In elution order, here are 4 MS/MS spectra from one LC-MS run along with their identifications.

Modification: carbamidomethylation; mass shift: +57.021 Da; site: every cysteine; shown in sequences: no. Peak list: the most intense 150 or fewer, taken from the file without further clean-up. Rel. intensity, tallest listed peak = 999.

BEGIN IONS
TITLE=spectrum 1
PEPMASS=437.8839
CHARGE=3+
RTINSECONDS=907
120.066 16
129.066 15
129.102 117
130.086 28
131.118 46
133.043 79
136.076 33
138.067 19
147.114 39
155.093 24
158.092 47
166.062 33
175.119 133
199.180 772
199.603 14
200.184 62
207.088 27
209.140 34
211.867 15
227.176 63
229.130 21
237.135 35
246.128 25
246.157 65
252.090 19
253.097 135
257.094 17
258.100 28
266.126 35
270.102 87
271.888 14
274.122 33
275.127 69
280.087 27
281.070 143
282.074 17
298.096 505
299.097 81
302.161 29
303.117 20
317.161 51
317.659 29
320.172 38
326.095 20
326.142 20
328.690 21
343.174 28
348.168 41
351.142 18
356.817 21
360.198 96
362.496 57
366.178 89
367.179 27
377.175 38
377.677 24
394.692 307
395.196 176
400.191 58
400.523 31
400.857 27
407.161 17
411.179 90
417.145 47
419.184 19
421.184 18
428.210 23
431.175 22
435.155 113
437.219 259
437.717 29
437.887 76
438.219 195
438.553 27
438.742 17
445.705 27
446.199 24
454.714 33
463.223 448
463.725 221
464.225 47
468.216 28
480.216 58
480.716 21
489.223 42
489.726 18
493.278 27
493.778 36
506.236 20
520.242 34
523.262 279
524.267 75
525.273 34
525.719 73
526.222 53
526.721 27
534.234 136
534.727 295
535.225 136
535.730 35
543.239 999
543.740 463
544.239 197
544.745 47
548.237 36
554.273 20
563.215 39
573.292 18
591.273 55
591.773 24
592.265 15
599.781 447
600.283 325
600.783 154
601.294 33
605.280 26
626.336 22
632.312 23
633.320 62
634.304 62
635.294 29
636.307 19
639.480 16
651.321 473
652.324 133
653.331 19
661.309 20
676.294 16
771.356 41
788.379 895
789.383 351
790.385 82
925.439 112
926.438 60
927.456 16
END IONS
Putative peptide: LICHHQYNAR
Conf.: 99%
Protein: Ig-like domain-containing protein (LOC127363025, A0A8C4GG68)
Organism: Dicentrarchus labrax
Peak annotations: immonium C(cam) = 133.043 | immonium Y = 136.076 | y1-NH3 = 158.092 | y1 = 175.119 | a2 = 199.180 | a2 iso1 = 200.184 | b2 = 227.176 | y2-NH3 = 229.130 | internal IC-CO = 246.128 | y2 = 246.157 | internal HQ = 266.126 | internal CH-CO = 270.102 | internal IC = 274.122 | internal HH = 275.127 | internal CH = 298.096 | internal CH iso1 = 299.097 | y3-NH3 = 343.174 | y3 = 360.198 | y8(3+) = 362.496 | y6(2+) = 394.692 | y6(2+) iso1 = 395.196 | y9(3+) = 400.191 | y9(3+) iso1 = 400.523 | y9(3+) iso2 = 400.857 | internal ICH = 411.179 | internal CHH = 435.155 | prec(3+) = 437.887 | y7-NH3(2+) = 454.714 | y7(2+) = 463.223 | y7(2+) iso1 = 463.725 | y7(2+) iso2 = 464.225 | b7-NH3(2+) = 468.216 | y4-NH3 = 506.236 | y4 = 523.262 | y4 iso1 = 524.267 | y4 iso2 = 525.273 | y8-NH3(2+) = 534.727 | y8-NH3(2+) iso1 = 535.225 | y8-NH3(2+) iso2 = 535.730 | y8(2+) = 543.239 | y8(2+) iso1 = 543.740 | y8(2+) iso2 = 544.239 | y8(2+) iso3 = 544.745 | internal ICHH = 548.237 | internal CHHQ = 563.215 | y9-NH3(2+) = 591.273 | y9-NH3(2+) iso1 = 591.773 | y9(2+) = 599.781 | y9(2+) iso1 = 600.283 | y9(2+) iso2 = 600.783 | y5 = 651.321 | y5 iso1 = 652.324 | y5 iso2 = 653.331 | y6-NH3 = 771.356 | y6 = 788.379 | y6 iso1 = 789.383 | y6 iso2 = 790.385 | y7 = 925.439 | y7 iso1 = 926.438

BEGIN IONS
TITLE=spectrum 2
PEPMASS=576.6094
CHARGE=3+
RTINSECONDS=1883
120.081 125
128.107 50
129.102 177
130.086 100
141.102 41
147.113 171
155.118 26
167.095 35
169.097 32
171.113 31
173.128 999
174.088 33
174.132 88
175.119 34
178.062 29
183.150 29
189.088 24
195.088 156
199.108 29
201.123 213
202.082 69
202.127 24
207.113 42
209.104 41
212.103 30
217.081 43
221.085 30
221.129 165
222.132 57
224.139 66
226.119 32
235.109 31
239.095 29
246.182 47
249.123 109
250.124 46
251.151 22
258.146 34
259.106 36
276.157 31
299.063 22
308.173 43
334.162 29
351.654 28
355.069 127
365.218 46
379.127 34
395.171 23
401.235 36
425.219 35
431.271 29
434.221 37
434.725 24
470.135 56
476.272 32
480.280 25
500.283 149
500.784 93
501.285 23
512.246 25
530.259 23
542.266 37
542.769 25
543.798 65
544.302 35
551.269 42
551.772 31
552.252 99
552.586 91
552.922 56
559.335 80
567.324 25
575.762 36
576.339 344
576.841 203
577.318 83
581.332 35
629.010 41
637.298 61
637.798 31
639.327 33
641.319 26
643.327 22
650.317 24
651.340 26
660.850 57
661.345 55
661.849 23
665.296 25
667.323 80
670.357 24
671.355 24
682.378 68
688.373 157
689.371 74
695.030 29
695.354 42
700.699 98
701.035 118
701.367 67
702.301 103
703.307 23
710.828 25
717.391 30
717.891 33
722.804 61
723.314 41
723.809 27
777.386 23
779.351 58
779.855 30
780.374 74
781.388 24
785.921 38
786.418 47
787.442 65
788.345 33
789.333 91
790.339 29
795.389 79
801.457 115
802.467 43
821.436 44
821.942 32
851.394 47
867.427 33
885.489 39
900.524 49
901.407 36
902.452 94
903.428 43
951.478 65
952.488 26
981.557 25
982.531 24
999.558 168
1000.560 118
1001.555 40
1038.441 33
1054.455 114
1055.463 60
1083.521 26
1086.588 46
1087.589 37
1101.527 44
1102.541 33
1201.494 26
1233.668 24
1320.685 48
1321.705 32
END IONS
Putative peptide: GHLFPSTHAFNQDEK
Conf.: 90%
Protein: Endonuclease domain-containing 1 protein (LOC127359603, A0A8C4DM51)
Organism: Dicentrarchus labrax
Peak annotations: immonium F = 120.081 | y1-H2O = 129.102 | y1-NH3 = 130.086 | y1 = 147.113 | a2 = 167.095 | b2 = 195.088 | y2-H2O = 258.146 | y2 = 276.157 | b3 = 308.173 | y11(2+) = 637.298 | y11(2+) iso1 = 637.798 | b6 = 639.327 | y12(2+) = 710.828 | y7 = 851.394

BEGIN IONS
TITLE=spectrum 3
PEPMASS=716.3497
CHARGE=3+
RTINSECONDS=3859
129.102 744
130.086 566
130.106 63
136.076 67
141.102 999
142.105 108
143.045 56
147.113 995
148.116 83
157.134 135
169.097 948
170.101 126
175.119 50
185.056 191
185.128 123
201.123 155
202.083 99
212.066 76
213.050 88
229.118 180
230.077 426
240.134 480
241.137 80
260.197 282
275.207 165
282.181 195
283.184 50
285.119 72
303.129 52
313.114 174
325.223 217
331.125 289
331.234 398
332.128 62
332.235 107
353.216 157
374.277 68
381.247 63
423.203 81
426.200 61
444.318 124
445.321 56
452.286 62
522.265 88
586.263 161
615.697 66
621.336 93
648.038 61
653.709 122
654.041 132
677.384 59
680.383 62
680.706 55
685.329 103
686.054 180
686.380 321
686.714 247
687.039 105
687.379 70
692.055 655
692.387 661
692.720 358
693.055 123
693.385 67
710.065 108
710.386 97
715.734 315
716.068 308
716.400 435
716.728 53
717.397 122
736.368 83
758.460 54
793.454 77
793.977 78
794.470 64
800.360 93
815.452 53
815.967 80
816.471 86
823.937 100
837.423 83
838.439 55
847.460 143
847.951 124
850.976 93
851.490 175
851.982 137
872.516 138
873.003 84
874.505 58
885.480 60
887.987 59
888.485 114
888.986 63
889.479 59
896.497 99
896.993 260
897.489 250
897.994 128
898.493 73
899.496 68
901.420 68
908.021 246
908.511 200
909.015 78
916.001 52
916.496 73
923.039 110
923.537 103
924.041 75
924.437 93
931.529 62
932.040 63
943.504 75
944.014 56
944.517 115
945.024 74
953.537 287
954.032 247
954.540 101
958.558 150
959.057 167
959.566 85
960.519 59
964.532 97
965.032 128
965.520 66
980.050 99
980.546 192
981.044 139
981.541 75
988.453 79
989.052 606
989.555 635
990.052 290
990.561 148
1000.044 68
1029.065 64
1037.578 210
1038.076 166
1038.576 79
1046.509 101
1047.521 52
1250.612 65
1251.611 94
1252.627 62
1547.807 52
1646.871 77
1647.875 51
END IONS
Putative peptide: VELQKFEDGLSTDVYTM[Oxidation]R
Conf.: 90%
Protein: Complement C3 (LOC127354389, A0A8C4HN87)
Organism: Dicentrarchus labrax
Peak annotations: immonium Y = 136.076 | y1 = 175.119 | a2 = 201.123 | b2 = 229.118 | y4-NH3(2+) = 285.119 | y3 = 423.203 | y4-CH4SO = 522.265 | y4 = 586.263 | y5-CH4SO = 621.336 | y5 = 685.329 | y6 = 800.360 | y7 = 901.420 | y8-CH4SO = 924.437 | y8 = 988.453 | b9 = 1046.509 | b9 iso1 = 1047.521

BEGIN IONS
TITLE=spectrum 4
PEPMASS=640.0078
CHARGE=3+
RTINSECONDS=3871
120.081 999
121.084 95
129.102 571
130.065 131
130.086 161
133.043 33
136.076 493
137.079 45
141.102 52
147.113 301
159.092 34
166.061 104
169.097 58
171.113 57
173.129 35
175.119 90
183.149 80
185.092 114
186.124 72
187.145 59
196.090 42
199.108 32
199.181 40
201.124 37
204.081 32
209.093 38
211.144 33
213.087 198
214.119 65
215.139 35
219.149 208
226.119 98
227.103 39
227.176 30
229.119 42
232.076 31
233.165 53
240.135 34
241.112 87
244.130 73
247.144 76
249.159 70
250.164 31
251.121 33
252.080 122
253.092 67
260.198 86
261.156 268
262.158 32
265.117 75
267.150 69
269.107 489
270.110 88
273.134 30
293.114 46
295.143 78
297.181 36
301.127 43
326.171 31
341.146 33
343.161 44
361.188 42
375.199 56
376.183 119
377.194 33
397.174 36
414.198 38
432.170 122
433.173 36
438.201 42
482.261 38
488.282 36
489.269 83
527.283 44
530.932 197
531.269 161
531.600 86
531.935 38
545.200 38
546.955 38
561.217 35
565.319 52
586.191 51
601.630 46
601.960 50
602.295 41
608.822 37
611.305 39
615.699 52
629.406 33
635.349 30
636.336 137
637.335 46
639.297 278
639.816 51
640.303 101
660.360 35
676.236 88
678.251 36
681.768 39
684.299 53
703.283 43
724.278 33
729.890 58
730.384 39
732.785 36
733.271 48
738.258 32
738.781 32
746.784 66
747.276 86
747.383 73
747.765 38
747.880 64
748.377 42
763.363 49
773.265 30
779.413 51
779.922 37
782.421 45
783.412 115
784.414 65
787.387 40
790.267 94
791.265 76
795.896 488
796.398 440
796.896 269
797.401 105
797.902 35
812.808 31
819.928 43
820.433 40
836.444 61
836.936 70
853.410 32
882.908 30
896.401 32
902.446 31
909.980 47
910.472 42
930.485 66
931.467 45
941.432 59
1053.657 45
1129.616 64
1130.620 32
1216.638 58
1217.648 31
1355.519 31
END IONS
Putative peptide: VFNVELSPNKDGNLMLK
Conf.: 99%
Protein: Cadherin-5 (cdh5, A0A8C4H071)
Organism: Dicentrarchus labrax
Peak annotations: immonium F = 120.081 | immonium F iso1 = 121.084 | y1-H2O = 129.102 | y1-NH3 = 130.086 | y1 = 147.113 | a2 = 219.149 | b2 = 247.144 | y2 = 260.198 | internal NVE = 343.161 | b3 = 361.188 | y11(2+) = 608.822 | y13(2+) = 729.890 | y14(2+) = 779.413 | y14(2+) iso1 = 779.922 | y15(2+) = 836.444 | y16(2+) = 909.980 | y10 = 1129.616 | y10 iso1 = 1130.620 | y11 = 1216.638 | y11 iso1 = 1217.648

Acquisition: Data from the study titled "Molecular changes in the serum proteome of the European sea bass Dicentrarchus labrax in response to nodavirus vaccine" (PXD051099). Taxonomy: Dicentrarchus labrax. Conditions of this sample: material: blood serum. Enzymatic digestion was performed using trypsin. Analysis was carried out on Orbitrap Exploris 480.